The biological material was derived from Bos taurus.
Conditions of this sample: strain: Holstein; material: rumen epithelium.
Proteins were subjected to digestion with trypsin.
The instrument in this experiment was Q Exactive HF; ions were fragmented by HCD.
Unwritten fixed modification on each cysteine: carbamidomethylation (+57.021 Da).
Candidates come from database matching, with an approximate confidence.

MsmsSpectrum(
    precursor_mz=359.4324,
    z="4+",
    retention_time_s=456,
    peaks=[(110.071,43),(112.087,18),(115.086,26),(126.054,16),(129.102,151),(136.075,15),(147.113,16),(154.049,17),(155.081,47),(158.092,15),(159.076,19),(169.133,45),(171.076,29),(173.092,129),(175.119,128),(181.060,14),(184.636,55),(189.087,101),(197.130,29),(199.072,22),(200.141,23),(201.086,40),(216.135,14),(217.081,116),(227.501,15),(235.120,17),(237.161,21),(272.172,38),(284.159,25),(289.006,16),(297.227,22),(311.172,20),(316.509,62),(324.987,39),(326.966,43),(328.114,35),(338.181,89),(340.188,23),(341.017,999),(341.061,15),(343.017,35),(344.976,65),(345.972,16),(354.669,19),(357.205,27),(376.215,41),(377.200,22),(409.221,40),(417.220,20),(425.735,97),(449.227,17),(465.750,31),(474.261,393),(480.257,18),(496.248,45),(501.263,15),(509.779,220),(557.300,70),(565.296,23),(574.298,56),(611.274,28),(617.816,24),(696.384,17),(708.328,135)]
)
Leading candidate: AESEAPHRPTSPR, secure
Modifications: none
Elemental formula: C59H95N21O21
Calculated monoisotopic mass: 1433.7011 Da
Precursor mass error: -0.4 ppm
Share of listed intensity explained: 37%
Cleavages seen: 9 of 12
From protein: SH3 domain binding protein 1 (SH3BP1, E1BH11)
Organism: Bos taurus
Neutral mass: 1433.700 Da
Order not shown by the fragments: A1-E2, P9-S11
Fragment ions: 474.26: y8++, 509.78: y9++, 173.09: a2+, 175.12: y1+, 425.74: y7++, 557.30: y5+, 316.51: y8+++, 574.30: y10++, 110.07: imm. H, 201.09: b2+, 272.17: y2+, 465.75: y8-NH3++, 357.21: y6++, 284.16: y7+++, 617.82: y11++, 340.19: y9+++, 565.30: y10-H2O++, 417.22: y7-NH3++, 112.09: imm. R-NH3, 501.26: y9-NH3++, 158.09: y1-NH3+